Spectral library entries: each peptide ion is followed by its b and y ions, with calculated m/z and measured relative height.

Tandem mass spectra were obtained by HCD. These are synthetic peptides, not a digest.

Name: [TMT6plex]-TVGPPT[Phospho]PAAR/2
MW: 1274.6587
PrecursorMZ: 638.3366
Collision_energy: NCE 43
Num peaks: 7
175.1190 77 y1
246.1561 10 y2
331.2179 61 b1
414.2459 100 y4
430.2863 40 b2
487.3078 86 b3
584.3605 11 b4

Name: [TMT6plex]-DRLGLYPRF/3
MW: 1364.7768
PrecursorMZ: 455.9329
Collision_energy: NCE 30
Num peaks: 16
166.0863 23 y1
210.1237 5 y3++
251.1528 54 b2++
291.6554 11 y4++
307.6948 4 b3++
336.2055 4 b4++
345.1971 29 b1
392.7476 16 b5++
419.2401 65 y3
474.2792 100 b6++
511.3007 36 y8++
522.8056 9 b7++
582.3035 50 y4
695.3875 10 y5
752.4090 19 y6
865.4930 11 y7

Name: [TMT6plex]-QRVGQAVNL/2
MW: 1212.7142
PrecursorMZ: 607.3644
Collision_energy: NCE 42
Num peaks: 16
132.1019 9 y1
246.1448 25 y2
335.7135 18 b4++
358.2288 13 b1
399.7428 74 b5++
435.2614 100 b6++
484.7956 49 b7++
514.3299 10 b2
541.8170 50 b8++
613.3983 2 b3
670.4198 14 b4
798.4783 20 b5
856.4999 6 y8
869.5154 32 b6
968.5839 10 b7
1082.6268 4 b8

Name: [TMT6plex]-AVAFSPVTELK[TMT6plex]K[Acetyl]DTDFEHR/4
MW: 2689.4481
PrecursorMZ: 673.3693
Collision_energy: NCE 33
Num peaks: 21
175.1190 11 y1
301.2073 4 b1
312.1779 16 y2
400.2757 9 b2
471.3128 43 b3
588.2889 16 y4
618.3813 59 b4
662.6880 11 y14+++
703.3158 6 y5
705.4133 100 b5
723.8806 20 y9++
780.4226 23 y10++
804.3635 20 y6
844.9439 14 y11++
895.4677 60 y12++
901.5345 9 b7
919.3904 15 y7
945.0020 14 y13++
993.5283 11 y14++
1089.4960 7 y8
1131.6248 6 b9

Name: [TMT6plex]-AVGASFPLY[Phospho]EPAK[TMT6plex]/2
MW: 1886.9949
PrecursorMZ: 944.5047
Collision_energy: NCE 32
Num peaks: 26
301.2073 47 b1
376.2757 56 y1
400.2757 45 b2
447.3128 4 y2
457.2972 25 b3
528.3343 40 b4
544.3656 100 y3
563.7910 11 y7++
615.3663 58 b5
637.3252 2 y8++
673.4082 20 y4
762.4348 71 b6
794.4047 1 y12++
859.4875 2 b7
916.4379 14 y5
972.5716 9 b8
1029.5220 5 y6
1126.5747 62 y7
1215.6012 5 b9
1273.6431 12 y8
1344.6438 16 b10
1360.6752 10 y9
1431.7123 4 y10
1488.7338 11 y11
1512.7338 5 b12
1587.8021 6 y12

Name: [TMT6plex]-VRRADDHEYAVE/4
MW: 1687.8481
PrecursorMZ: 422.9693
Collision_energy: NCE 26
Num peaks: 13
148.0604 35 y1
247.1288 6 y2
360.5351 3 b7+++
403.5493 24 b8+++
414.2561 4 b5++
457.9037 63 b9+++
471.7696 20 b6++
481.5828 100 b10+++
514.6056 5 b11+++
540.2990 3 b7++
604.8203 11 b8++
686.3520 8 b9++
721.8705 30 b10++

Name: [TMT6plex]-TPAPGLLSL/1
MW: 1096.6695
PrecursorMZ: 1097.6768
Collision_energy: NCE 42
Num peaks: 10
132.1019 1 y1
219.1339 9 y2
331.2179 100 b1
332.2180 2 y3
428.2707 7 b2
499.3078 27 b3
596.3605 1 b4
599.3763 4 y6
653.3820 11 b5
766.4661 3 b6

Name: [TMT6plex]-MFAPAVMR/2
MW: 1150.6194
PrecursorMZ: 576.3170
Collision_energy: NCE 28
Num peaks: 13
175.1190 100 y1
306.1594 6 y2
361.2107 57 b1
405.2278 1 y3
476.2650 1 y4
508.2791 22 b2
573.3177 15 y5
579.3162 30 b3
644.3549 13 y6
747.4061 21 b5
791.4233 26 y7
846.4745 32 b6
977.5150 20 b7

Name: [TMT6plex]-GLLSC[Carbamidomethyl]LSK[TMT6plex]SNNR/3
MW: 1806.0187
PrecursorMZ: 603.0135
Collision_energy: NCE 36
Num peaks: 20
175.1190 100 y1
287.1917 17 b1
289.1619 17 y2
400.2757 37 b2
424.2510 8 y5++
513.3598 51 b3
600.3918 28 b4
647.8404 21 y9++
659.4019 65 b8++
702.9179 16 b9++
704.3824 35 y10++
759.9393 17 b10++
760.4225 67 b5
760.9244 24 y11++
816.9608 93 b11++
847.4948 10 y5
873.5065 10 b6
934.5267 12 y6
1047.6108 17 y7
1294.6735 15 y9

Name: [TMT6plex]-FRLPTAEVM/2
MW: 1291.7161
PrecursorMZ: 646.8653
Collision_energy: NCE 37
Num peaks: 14
150.0583 18 y1
249.1267 11 y2
372.2419 2 b4++
377.2386 2 b1
422.7657 7 b5++
458.2843 12 b6++
522.8056 100 b7++
533.3397 7 b2
572.3398 16 b8++
646.4238 3 b3
844.5242 4 b5
915.5613 8 b6
1044.6040 35 b7
1143.6724 2 b8

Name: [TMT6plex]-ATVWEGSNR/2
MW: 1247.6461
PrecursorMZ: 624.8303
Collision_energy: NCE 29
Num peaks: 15
175.1190 35 y1
301.2073 31 b1
376.1939 3 y3
402.2550 19 b2
433.2154 97 y4
501.3234 43 b3
562.2579 13 y5
687.4027 31 b4
748.3373 28 y6
816.4453 100 b5
847.4057 17 y7
873.4668 18 b6
948.4534 49 y8
960.4988 29 b7
1074.5417 23 b8

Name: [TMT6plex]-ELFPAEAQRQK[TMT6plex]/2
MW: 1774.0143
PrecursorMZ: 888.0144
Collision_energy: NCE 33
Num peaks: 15
359.2128 55 b1
376.2757 21 y1
430.2692 7 y5++
472.2969 72 b2
504.3343 7 y2
578.8354 17 y8++
619.3653 93 b3
636.3509 7 b9++
652.3696 14 y9++
708.9117 24 y10++
859.5311 24 y5
916.4977 10 b6
1156.6636 100 y8
1303.7321 34 y9
1416.8160 21 y10

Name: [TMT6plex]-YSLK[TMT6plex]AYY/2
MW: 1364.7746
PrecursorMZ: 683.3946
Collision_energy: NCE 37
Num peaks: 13
182.0812 4 y1
345.1445 5 y2
393.2336 65 b1
475.8074 99 b4++
480.2656 70 b2
511.3260 100 b5++
592.8576 90 b6++
593.3496 86 b3
773.4395 64 y4
886.5236 26 y5
950.6075 6 b4
973.5556 91 y6
1021.6447 4 b5